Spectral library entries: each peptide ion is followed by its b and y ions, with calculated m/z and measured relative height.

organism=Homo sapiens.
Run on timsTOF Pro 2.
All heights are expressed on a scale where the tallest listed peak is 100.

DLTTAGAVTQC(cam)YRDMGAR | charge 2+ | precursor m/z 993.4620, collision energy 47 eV
434.218 100 y(4)+
502.251 69 b(5)+
549.245 23 y(5)+
630.309 12 b(7)+
729.378 10 b(8)+
1437.679 25 b(13)+
1552.706 27 b(14)+
1555.710 15 y(14)+

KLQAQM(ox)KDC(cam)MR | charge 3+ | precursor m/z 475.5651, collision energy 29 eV
306.159 40 y(2)+
428.677 24 y(6)++
441.282 24 b(4)+
466.190 33 y(3)+
492.707 44 y(7)++
528.225 38 y(8)++
560.268 32 b(9)++
569.341 56 b(5)+
581.217 100 y(4)+
592.254 73 y(9)++
648.797 57 y(10)++
709.312 50 y(5)+
856.347 78 y(6)+
1055.443 27 y(8)+

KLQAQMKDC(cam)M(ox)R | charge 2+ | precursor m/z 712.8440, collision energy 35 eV
370.245 93 b(3)+
441.282 62 b(4)+
482.185 65 y(3)+
569.341 30 b(5)+
597.212 69 y(4)+
700.381 55 b(6)+
725.307 100 y(5)+
828.476 31 b(7)+
856.347 14 y(6)+
943.503 58 b(8)+
984.406 14 y(7)+
1055.443 70 y(8)+
1183.502 17 y(9)+